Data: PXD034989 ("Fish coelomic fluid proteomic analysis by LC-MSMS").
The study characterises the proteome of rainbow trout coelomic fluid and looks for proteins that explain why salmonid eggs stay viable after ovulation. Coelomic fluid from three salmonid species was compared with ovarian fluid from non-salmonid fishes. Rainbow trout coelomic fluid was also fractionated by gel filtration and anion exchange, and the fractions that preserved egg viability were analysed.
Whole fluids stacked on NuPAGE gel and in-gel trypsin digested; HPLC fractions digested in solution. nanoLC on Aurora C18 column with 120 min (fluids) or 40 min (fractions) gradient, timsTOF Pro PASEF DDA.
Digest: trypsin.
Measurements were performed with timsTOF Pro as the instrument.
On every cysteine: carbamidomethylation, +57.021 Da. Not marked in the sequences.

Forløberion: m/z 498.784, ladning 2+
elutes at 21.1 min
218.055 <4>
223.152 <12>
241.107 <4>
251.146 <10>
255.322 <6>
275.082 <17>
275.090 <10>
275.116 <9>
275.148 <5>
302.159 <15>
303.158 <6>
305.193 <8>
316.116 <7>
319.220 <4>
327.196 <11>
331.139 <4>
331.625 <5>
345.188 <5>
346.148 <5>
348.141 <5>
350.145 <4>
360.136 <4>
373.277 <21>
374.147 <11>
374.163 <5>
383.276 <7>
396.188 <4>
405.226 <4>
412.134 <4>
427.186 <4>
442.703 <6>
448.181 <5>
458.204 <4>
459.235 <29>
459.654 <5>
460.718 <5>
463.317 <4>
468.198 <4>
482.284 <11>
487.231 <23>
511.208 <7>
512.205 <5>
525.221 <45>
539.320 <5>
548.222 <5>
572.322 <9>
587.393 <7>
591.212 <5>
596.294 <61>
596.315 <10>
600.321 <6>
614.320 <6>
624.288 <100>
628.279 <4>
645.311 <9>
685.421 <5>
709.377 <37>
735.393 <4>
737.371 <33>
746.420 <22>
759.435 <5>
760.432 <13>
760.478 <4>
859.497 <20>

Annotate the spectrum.
| m/z | ion |
|---|---|
| 373.28 | y3 +LIK |
| 746.42 | y7 |
| 859.50 | y8 +I |
| 251.15 | b2 +HI |
| 468.20 | b4 +CG |
| 525.22 | b5 +G |
| 624.29 | b6 +V |
| 737.37 | b7 +L |
| 223.15 | a2 |
| 596.29 | a6 |
| 709.38 | a7 |
| 331.14 | internal ICG |
| 374.15 | internal CGGV |

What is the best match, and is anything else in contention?
HICGGVLIK 99%

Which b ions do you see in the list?
b2, b4, b5, b6 and b7.

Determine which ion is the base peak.
Ion b6 is the peak at m/z 624.288: the first 6 residues (HICGGV), charge 1+.

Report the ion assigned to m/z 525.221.
The ion observed at m/z 525.221 is b5. It represents the first 5 residues (HICGG), charge 1+.

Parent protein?
trypsin (GZMK, A0AAD8GI34, Acipenser oxyrinchus), residues 51 to 59; number of other genes with the same peptide: 1.